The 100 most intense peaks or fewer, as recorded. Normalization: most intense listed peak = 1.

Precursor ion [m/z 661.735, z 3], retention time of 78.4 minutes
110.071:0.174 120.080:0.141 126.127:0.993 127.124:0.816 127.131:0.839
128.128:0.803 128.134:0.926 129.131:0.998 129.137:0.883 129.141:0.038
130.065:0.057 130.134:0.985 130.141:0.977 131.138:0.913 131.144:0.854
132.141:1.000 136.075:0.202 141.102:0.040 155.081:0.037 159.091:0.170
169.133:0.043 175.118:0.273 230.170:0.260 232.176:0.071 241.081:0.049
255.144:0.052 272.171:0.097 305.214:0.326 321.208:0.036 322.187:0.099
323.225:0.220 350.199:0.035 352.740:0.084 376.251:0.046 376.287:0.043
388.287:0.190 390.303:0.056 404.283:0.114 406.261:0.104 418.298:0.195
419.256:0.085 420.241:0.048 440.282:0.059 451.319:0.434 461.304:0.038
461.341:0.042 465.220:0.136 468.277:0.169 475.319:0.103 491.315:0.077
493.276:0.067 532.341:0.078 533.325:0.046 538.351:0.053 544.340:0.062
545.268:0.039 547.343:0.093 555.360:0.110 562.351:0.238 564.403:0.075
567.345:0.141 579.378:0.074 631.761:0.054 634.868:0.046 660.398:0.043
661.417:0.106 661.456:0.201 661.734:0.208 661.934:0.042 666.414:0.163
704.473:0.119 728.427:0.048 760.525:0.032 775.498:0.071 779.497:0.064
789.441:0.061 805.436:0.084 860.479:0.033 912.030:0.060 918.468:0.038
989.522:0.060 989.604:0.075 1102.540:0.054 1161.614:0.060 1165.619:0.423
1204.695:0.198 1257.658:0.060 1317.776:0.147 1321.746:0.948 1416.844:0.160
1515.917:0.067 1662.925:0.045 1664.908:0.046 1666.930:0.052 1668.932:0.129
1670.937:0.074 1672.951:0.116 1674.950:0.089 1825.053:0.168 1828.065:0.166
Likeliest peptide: (+304.21)-YVVISQGLDK(+304.21)PR
Est. probability: 0.99
Lower-ranked matches: none close
Mods: a TMTpro tag on the N-terminus and a TMTpro tag on K10
Matched intensity: 65%
Bonds covered: 8 of 11
Protein match: Prolow-density lipoprotein receptor-related protein 1 (Lrp1, Q91ZX7)
Protein's organism: Mus musculus
Peak assignments:
- 175.118: y1
- 272.171: y2
- 704.473: y3
- 352.740: y3 2+
- 989.604: y6
- 1204.695: y8
- 1317.776: y9
- 1416.844: y10
- 1515.917: y11
- 468.277: b1
- 567.345: b2
- 666.414: b3
- 779.497: b4
- 255.144: y2-NH3
- 440.282: a1
- 661.734: precursor 3+
- 661.417: internal LDK(+304.21)
- 136.075: immonium Y
- 305.214: cleaved tag
- 126.127: tag reporter
- 127.124: tag reporter
- 127.131: tag reporter
- 128.128: tag reporter
- 128.134: tag reporter
- 129.131: tag reporter
- 129.137: tag reporter
- 129.141: tag reporter
- 130.134: tag reporter
- 130.141: tag reporter
- 131.138: tag reporter
- 131.144: tag reporter
- 132.141: tag reporter

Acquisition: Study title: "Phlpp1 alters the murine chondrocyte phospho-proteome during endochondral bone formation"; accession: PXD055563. The sample under study is from Mus musculus. Conditions of this sample: material: chondrocytes; extract: total protein (unenriched); fraction: 05. Enzyme: trypsin. MS used: Orbitrap Fusion Lumos.